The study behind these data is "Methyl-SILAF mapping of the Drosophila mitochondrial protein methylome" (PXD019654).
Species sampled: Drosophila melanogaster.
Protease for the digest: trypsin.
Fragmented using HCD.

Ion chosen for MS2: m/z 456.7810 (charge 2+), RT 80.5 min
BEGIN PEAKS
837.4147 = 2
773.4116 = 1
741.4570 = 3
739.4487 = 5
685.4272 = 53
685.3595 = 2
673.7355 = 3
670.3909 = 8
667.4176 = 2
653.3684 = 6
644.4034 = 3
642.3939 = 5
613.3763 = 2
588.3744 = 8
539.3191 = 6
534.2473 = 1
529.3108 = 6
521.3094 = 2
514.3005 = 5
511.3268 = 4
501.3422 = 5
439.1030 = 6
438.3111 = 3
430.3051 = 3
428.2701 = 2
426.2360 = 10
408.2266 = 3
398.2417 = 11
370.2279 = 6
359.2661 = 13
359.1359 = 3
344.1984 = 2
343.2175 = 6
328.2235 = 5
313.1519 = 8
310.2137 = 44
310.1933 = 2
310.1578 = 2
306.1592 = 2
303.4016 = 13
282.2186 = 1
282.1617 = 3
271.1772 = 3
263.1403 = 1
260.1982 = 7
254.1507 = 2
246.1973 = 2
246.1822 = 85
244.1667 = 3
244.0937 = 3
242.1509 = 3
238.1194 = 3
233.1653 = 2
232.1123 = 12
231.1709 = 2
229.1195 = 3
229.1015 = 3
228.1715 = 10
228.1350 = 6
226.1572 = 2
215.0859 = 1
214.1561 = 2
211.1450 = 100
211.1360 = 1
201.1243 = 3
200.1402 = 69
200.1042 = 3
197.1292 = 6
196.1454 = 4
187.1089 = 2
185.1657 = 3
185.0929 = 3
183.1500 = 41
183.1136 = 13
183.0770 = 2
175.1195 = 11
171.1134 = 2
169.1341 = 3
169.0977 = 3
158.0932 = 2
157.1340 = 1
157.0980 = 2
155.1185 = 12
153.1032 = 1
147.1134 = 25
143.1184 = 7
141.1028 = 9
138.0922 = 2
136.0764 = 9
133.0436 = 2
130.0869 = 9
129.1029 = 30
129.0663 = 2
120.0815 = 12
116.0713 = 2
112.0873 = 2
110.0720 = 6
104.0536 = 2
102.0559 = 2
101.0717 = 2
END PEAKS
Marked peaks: y1 at 147.1134; y2 at 260.1982; y4 at 430.3051; y5 at 501.3422; y6 at 588.3744; y7 at 685.4272; y7++ at 343.2175; b2 at 228.1350; b7 at 653.3684; y1-H2O at 129.1029; y1-NH3 at 130.0869; y7-H2O at 667.4176; a2 at 200.1402; internal-AGI at 242.1509; internal-PSAG at 313.1519; internal-PSAGI at 426.2360; internal-PSAGIL at 539.3191
Suggested sequence: NIPSAGILK
Est. probability: 0.98
PTMs: none
Formula: C41H73N11O12
Monoisotopic mass: 911.5440 Da
Precursor mass error: +3.8 ppm
Bonds covered: 6 of 8
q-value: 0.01
Protein match: Phosphatidate cytidylyltransferase, mitochondrial (CG33331, Q8INF2)
Taxon: Drosophila melanogaster
Observed mass: 911.547 Da